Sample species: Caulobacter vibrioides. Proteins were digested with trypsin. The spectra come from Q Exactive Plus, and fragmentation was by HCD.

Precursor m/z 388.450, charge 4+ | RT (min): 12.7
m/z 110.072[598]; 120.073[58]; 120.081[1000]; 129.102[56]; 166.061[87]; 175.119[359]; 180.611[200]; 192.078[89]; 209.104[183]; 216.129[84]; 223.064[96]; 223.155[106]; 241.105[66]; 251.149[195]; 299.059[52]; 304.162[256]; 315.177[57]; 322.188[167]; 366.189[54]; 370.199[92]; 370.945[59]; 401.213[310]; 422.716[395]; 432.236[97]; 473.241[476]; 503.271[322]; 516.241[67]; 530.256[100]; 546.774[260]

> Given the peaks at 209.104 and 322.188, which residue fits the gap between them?
The residue matching the gap of 113.084 is leucine or isoleucine (L/I), residue mass 113.084.

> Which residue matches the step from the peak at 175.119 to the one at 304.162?
With a residue mass of 129.043, glutamate (E) matches the gap of 129.043.

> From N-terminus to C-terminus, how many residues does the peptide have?
13 residues.

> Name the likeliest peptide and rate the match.
AHLHFTTGRPEER
Confidence: very high

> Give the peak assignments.
120.081 = imm F, 110.072 = imm H, 473.241 = y8^2+, 422.716 = y7^2+, 175.119 = y1, 546.774 = y9^2+, 304.162 = y2, 251.149 = internal HL, 209.104 = b2, 322.188 = b3, 223.155 = internal HL-CO, 530.256 = y4, 315.177 = internal TGR
Likely interfering peptide: RGFAAM(ox)DPER, 3+, precursor 389.18. Ions: 401.213 = y3, 432.236 = b4, 503.271 = b5, 516.241 = y4